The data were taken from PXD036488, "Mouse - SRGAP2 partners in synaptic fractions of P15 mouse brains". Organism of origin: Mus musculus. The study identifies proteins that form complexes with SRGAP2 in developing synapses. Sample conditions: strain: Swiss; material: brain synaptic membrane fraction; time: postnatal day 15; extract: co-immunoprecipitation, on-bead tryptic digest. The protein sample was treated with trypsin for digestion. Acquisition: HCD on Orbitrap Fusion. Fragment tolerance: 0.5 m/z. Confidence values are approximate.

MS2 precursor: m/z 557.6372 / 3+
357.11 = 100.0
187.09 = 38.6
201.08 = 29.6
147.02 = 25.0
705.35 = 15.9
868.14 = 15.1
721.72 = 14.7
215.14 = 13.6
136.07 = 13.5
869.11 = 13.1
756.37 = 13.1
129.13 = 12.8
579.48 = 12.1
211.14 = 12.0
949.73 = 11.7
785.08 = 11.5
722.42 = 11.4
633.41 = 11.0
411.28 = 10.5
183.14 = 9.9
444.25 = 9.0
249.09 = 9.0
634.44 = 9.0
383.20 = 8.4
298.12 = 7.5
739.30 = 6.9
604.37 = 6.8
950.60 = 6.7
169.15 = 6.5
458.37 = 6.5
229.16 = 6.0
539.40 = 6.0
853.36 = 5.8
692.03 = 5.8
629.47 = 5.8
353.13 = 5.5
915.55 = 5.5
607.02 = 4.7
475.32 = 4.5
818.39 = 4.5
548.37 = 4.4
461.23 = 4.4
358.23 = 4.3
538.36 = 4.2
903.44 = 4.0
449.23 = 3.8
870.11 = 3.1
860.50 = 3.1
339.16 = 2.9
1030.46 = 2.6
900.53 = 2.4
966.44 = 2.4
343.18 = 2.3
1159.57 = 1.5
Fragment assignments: 201.08 is a2, 147.02 is y1, 705.35 is y6, 721.72 is y13++, 756.37 is b7, 129.13 is y1-H2O, 211.14 is b2-H2O, 739.30 is b7-NH3, 604.37 is y5, 229.16 is b2, 853.36 is b8, 629.47 is y11++, 353.13 is y6++, 915.55 is y8, 475.32 is y4, 818.39 is y7, 449.23 is y8-H2O++, 1030.46 is y9, 966.44 is b9
Leading candidate: DLGQVKDPLTEAKEK, firm
Chemical formula: C72H123N19O26 | Calculated mass: 1669.8887 Da | Precursor error: +0.7 ppm | Bond coverage: 9 of 14 | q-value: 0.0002 | From protein: A-kinase anchor protein 9 (Akap9, Q70FJ1) | Precursor neutral mass: 1669.890 Da